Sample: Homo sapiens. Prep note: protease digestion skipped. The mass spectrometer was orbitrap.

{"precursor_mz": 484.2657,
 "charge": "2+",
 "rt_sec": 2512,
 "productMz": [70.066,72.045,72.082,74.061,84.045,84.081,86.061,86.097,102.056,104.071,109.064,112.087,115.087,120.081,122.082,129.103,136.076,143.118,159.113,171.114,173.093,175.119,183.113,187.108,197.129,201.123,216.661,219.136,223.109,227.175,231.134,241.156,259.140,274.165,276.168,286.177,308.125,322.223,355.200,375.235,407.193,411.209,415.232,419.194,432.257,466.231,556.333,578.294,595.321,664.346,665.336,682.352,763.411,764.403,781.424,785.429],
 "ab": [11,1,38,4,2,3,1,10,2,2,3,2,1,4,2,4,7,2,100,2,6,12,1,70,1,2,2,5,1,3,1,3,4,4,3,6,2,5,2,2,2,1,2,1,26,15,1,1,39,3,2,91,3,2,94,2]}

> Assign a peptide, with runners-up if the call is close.
SVVSYGVTR, probability 0.99

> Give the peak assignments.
{"72.082": "imm(V)", "74.061": "imm(T)", "112.087": "imm(R-17)", "136.076": "imm(Y)", "159.113": "a2", "175.119": "y1", "183.113": "internal VT-18", "187.108": "b2", "201.123": "internal VT", "259.140": "y2-17", "276.168": "y2", "286.177": "b3", "308.125": "internal SYG", "355.200": "b4-18", "375.235": "y3", "407.193": "internal VSYG", "415.232": "y4-17", "432.257": "y4", "578.294": "y5-17", "595.321": "y5", "664.346": "y6-18", "682.352": "y6", "763.411": "y7-18", "781.424": "y7"}

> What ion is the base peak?
m/z 159.113 is a2: the first 2 residues (SV), charge 1+, minus CO.